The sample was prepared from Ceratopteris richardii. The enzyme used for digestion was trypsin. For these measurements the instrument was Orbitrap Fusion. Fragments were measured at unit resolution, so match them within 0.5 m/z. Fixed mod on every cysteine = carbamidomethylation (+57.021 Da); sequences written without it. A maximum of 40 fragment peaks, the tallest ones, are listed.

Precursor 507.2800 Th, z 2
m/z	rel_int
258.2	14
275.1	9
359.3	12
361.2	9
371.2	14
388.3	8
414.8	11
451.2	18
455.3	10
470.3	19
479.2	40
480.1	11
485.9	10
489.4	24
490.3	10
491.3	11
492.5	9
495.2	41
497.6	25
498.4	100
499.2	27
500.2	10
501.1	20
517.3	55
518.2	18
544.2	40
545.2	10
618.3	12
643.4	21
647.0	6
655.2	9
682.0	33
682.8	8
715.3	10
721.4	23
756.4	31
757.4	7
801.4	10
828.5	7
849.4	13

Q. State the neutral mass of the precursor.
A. Applying (m/z − 1.00728) × 2 yields 1012.545 Da.

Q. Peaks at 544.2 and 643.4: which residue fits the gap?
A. Measured gap 99.2 versus residue mass 99.1: a match to valine (V).

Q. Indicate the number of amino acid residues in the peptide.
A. A total of 9 residues.

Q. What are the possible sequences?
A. WALVGQPSR
Probability: 98%
Runners-up: none found

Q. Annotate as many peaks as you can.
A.
359.3	y3 +PSR
544.2	y5 +GQ
643.4	y6 +V
756.4	y7 +L
258.2	b2 +WA
371.2	b3 +L
470.3	b4 +V
498.4	prec-H2O^2
545.2	y5 13C
757.4	y7 13C

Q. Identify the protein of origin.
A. Lipocalin/cytosolic fatty-acid binding domain-containing protein (KP509_14G025900, A0A8T2TAA9), residues 117 to 125 (not unique: other genes encoding it, 1).

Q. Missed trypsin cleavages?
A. Count: 0.

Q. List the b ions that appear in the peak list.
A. b2, b3 and b4.

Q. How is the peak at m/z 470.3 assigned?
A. m/z 470.3 = b4; the first 4 residues (WALV), charge 1+.